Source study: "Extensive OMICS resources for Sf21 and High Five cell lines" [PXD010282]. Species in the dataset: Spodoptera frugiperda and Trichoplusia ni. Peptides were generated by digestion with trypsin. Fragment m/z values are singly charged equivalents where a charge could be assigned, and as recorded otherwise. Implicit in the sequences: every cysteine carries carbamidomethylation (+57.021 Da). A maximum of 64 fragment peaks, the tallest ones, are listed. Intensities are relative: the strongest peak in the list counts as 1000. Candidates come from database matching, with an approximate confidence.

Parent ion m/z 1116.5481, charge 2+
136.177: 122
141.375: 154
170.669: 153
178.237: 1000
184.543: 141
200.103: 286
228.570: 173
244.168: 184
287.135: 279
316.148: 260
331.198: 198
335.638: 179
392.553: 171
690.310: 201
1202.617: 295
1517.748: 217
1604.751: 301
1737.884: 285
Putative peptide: AQSLDISAEDAEIQESTISPK (prob. 90%)
Modifications: none
Elemental formula: C93H154N24O39
Calculated mass: 2231.0805 Da
Precursor mass error: +0.5 ppm
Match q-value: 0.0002
Residues whose order the peaks leave open: A1-Q2, L4-I6, A8-D10, A11-I18, P20-K21
Annotated peaks: {"y2": 244.17, "y3": 331.20, "y11": 1202.62, "y14": 1517.75, "y15": 1604.75, "b2": 200.10, "b3": 287.14, "int(SLD)": 316.15}